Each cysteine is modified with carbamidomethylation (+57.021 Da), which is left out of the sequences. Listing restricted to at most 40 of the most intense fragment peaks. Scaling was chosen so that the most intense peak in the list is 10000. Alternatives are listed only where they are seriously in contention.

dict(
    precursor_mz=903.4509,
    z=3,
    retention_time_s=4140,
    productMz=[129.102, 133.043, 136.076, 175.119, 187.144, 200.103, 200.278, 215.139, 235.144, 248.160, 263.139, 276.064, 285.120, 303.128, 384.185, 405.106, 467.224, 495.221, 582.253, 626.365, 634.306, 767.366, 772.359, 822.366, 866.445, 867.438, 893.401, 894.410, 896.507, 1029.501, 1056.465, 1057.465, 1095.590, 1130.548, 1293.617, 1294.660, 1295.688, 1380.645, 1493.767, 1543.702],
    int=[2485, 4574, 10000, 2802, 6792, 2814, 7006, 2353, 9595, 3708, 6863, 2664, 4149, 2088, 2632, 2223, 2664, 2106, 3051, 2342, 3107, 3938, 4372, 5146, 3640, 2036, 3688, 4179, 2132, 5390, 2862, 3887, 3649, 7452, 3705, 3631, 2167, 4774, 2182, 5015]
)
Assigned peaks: 129.102 (y1-H2O); 248.160 (y2); 285.120 (b4-H2O); 303.128 (b4); 384.185 (b5-H2O); 626.365 (y5); 896.507 (y8); 1095.590 (y10); 1294.660 (y12); 1493.767 (y14)
Proposed sequence: TGGSVSEAQAQAQAQAQAQAQAHLQTK
Reliability: high
Close rivals: none
PTMs: none
Calculated monoisotopic mass: 2707.3274 Da
Explained intensity: 18%
Protein match: Fibroin heavy chain-like (GEV33_004726, A0A8J6LG41)
Residues: 969-995
Protein's organism: Tenebrio molitor

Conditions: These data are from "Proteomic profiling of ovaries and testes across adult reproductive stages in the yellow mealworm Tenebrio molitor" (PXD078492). The sample was taken from Tenebrio molitor. Recorded for this sample: material: ovary; time: 1 days post-eclosion. The digestion used trypsin. Instrument = Q Exactive HF; fragmentation = HCD.